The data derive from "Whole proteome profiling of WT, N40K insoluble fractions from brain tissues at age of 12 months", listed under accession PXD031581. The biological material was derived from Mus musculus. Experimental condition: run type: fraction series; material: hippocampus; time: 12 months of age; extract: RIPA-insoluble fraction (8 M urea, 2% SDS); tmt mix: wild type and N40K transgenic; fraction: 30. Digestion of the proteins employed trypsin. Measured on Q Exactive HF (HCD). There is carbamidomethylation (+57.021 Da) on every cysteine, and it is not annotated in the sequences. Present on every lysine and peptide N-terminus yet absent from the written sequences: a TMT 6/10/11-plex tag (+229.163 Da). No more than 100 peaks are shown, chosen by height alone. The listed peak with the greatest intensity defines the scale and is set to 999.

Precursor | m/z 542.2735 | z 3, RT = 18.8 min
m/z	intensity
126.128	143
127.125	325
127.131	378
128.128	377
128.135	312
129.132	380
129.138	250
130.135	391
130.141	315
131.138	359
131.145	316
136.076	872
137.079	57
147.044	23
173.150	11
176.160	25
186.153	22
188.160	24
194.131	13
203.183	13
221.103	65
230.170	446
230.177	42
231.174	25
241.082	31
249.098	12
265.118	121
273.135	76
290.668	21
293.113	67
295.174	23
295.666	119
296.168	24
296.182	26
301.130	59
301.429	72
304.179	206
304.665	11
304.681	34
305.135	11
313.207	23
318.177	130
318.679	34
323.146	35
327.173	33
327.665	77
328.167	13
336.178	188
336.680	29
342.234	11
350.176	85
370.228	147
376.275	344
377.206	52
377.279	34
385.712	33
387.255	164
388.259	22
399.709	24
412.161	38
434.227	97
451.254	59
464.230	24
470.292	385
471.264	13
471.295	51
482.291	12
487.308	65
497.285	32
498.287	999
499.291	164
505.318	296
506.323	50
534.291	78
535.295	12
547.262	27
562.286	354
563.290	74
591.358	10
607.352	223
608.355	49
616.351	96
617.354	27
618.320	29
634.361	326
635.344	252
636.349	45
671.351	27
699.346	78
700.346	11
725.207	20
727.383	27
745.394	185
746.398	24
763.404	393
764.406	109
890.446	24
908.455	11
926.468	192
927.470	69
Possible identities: {"M[+15.9949]GQHYEEEK": 0.99}
PTMs: oxidation on M1
Calculated mass: 1623.7969 Da
Precursor mass error: +1.1 ppm
Explained intensity: 79%
Organism: Mus musculus
Order not shown by the fragments: none
Peak annotations:
126.128	reporter ion
127.125	reporter ion
127.131	reporter ion
128.128	reporter ion
128.135	reporter ion
129.132	reporter ion
129.138	reporter ion
130.135	reporter ion
130.141	reporter ion
131.138	reporter ion
131.145	reporter ion
136.076	imm Y
137.079	imm Y isotope
230.170	cleaved tag
231.174	cleaved tag isotope
265.118	internal YE-CO
273.135	internal HY-CO
293.113	internal YE
301.130	internal HY
323.146	internal GQH
350.176	b4^2
370.228	b2-CH4SO
376.275	y1
377.206	b1
377.279	y1 isotope
434.227	b2
487.308	y2-H2O
498.287	b3-CH4SO
499.291	b3-CH4SO isotope
505.318	y2
506.323	y2 isotope
534.291	a3
535.295	a3 isotope
562.286	b3
563.290	b3 isotope
616.351	y3-H2O
617.354	y3-H2O isotope
634.361	y3
635.344	b4-CH4SO
636.349	b4-CH4SO isotope
671.351	a4
699.346	b4
700.346	b4 isotope
745.394	y4-H2O
746.398	y4-H2O isotope
763.404	y4
764.406	y4 isotope
908.455	y5-H2O
926.468	y5
927.470	y5 isotope